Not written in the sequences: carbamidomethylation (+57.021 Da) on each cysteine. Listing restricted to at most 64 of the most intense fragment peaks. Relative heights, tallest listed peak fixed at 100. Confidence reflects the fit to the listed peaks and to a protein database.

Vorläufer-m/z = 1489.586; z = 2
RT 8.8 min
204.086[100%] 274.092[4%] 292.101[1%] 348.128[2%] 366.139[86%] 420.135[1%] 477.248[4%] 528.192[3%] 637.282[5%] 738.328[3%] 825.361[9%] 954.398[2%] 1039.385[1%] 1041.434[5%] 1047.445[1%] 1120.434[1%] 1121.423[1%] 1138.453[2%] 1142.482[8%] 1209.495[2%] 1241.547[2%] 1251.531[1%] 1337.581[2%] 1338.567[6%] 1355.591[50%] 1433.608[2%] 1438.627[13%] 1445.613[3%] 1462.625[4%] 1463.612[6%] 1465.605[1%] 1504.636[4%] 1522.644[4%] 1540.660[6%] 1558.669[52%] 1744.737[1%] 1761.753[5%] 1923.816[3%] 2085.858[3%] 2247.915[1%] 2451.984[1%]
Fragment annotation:
477.248: y4
637.282: y5
738.328: y6
825.361: y7
954.398: y8
1041.434: y9
1142.482: y10
1241.547: y11
1039.385: b9
1138.453: b10
1209.495: b11
1120.434: b10-H2O
1121.423: b10-NH3
204.086: HexNAc oxonium
366.139: HexHexNAc oxonium
528.192: Hex2HexNAc oxonium
1355.591: Y0
1558.669: Y1
1761.753: Y2
1923.816: Y3
2085.858: Y4
2247.915: Y5
420.135: CCV internal
Ranked matches:
- NVTSESTCCVAK plus an N-glycan near 1623 Da; its composition is open (0.90)
Observed mass: 2977.157 Da

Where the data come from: The analysed material came from Homo sapiens. The protein sample was treated with trypsin for digestion. MS instrument: Q Exactive | fragmentation: HCD.